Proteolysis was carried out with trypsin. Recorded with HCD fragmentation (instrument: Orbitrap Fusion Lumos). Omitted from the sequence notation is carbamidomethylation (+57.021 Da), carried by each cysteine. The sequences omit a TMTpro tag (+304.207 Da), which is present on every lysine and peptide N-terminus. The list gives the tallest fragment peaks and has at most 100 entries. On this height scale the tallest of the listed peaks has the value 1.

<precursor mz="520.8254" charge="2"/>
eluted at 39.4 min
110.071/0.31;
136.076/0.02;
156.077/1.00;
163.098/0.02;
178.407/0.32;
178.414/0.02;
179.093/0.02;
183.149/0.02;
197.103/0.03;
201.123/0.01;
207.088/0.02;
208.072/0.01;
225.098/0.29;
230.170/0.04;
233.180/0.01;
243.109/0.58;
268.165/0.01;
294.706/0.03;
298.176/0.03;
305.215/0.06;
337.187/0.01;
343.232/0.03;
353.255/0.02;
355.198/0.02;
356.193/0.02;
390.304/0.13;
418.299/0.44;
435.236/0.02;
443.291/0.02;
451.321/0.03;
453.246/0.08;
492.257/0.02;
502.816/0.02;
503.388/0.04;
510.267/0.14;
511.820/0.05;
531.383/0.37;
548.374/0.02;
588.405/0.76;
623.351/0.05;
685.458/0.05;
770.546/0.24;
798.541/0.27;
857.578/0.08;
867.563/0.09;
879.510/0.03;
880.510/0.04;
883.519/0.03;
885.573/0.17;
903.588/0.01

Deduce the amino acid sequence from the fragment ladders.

For the precursor at m/z 520.8254 in charge state 2+, the neutral mass is 1039.636 Da.

Here is the y series, read from the C-terminus and starting from water plus a proton (19.018):
y1 156.077: +137.059 = H
y2 243.109: +87.032 = S
y3 356.193: +113.084 = L/I
y4 453.246: +97.053 = P
y5 510.267: +57.021 = G
y6 623.351: +113.084 = L/I
The last y ion falls 417.29 short of MH+, which corresponds to L/I with the terminal +304.21

b ladder, starting at 1.007 for a proton, read from the N-terminus:
b1 418.299: +417.292 = L/I with the terminal +304.21
b2 531.383: +113.084 = L/I
b3 588.405: +57.022 = G
b4 685.458: +97.053 = P
b5 798.541: +113.083 = L/I
b6 885.573: +87.032 = S
Last b ion to MH+ minus water: 137.06 = H

For the matched peptide, LIGPLSH, the calculated mass is 1039.635 Da. The steps do not tell L from I, so the letters chosen there are not shown by the ladders.

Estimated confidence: 95%
Explained peaks: 156.08 y_1; 588.41 b_3; 243.11 y_2; 418.30 b_1; 531.38 b_2; 110.07 H immonium; 225.10 y_2-H2O; 798.54 b_5; 770.55 a_5; 885.57 b_6; 510.27 y_5; 390.30 a_1; 867.56 b_6-H2O; 857.58 a_6; 453.25 y_4; 305.22 tag ion; 623.35 y_6; 511.82 prec-H2O 2+; 685.46 b_4; 503.39 a_2; 298.18 internal-PLS; 355.20 internal-GPLS; 492.26 y_5-H2O; 356.19 y_3; 435.24 y_4-H2O; 268.17 internal-IGP; 201.12 internal-LS